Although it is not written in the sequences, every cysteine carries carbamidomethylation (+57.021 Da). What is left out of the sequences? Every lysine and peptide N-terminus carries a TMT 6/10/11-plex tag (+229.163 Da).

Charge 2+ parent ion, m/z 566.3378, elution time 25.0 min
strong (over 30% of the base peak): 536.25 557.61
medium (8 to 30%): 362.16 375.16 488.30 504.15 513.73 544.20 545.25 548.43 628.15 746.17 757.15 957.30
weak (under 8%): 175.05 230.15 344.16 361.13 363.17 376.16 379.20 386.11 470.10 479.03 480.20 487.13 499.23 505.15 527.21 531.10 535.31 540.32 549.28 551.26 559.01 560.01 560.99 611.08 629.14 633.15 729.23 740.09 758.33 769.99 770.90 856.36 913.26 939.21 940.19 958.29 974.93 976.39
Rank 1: RLEEVTR - fair or RIEELSR - speculative
Explained peaks (first sequence): 175.05 is y1, 375.16 is y3, 376.16 is y3 iso1, 386.11 is b1, 504.15 is y4, 505.15 is y4 iso1, 557.61 is p-H2O 2+, 628.15 is b3, 629.14 is b3 iso1, 746.17 is y6, 757.15 is b4, 758.33 is b4 iso1, 939.21 is b6-H2O, 940.19 is b6-H2O iso1, 957.30 is b6, 958.29 is b6 iso1

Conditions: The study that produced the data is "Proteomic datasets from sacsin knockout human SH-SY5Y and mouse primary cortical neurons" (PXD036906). Sample organism: Mus musculus. The sample was digested using trypsin. Fragmentation was carried out by CID. The fragment scans are low resolution (about ±0.5 m/z).